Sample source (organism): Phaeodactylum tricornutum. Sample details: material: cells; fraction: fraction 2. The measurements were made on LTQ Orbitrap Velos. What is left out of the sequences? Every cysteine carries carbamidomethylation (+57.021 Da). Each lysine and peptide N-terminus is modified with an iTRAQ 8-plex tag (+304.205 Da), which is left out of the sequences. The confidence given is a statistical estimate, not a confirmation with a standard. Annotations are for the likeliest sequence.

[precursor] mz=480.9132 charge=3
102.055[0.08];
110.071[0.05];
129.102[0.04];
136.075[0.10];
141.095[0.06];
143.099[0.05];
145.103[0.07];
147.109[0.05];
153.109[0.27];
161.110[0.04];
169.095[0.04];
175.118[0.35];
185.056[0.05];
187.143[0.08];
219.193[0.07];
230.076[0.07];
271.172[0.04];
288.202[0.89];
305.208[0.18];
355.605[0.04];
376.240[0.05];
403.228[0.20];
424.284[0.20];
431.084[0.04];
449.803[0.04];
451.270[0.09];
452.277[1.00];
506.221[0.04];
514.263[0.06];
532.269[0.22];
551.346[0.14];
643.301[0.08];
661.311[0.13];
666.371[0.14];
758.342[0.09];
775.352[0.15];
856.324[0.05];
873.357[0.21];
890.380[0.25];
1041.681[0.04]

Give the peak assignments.
175.118 → y1 +R
288.202 → y2 +L
403.228 → y3 +D
532.269 → y4 +E
661.311 → y5 +E
775.352 → y6 +N
890.380 → y7 +D
452.277 → b1 +F
551.346 → b2 +V
666.371 → b3 +D
271.172 → y2-17
514.263 → y4-18
643.301 → y5-18
873.357 → y7-17
424.284 → a1
230.076 → internal-DN
102.055 → imm(E)
305.208 → tag ion

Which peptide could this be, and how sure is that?
FVDNEEDLR
Assignment confidence: confident

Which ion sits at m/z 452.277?
At m/z 452.277: b1, corresponding to the first residue (F), charge 1+.